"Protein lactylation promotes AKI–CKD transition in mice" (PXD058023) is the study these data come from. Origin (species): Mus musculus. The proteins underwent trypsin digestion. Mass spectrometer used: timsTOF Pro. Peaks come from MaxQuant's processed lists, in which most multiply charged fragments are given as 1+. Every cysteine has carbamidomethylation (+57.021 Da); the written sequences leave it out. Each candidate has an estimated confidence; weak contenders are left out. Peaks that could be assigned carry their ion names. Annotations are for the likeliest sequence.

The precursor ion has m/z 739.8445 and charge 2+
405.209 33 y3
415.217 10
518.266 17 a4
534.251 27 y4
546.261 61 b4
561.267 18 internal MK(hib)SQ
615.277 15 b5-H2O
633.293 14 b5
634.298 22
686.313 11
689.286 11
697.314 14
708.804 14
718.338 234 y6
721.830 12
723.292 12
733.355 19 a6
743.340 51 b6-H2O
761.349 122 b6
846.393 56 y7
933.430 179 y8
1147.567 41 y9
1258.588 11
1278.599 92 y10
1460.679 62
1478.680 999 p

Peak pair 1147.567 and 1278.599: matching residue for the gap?
Delta = 131.032; match: methionine (M) (residue mass 131.040).

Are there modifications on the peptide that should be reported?
Yes, it bears hydroxyisobutyrylation on K4.

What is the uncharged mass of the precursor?
The calculation (m/z − 1.00728) × 2 returns 1477.674 Da.

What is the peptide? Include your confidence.
AEMK(hib)SQPSETER
Conf.: 90%

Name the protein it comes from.
Integrin alpha-3 (Itga3, Q62470), residues 1037 to 1048.

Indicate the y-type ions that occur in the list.
y3, y4, y6, y7, y8, y9 and y10.

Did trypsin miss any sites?
It has none.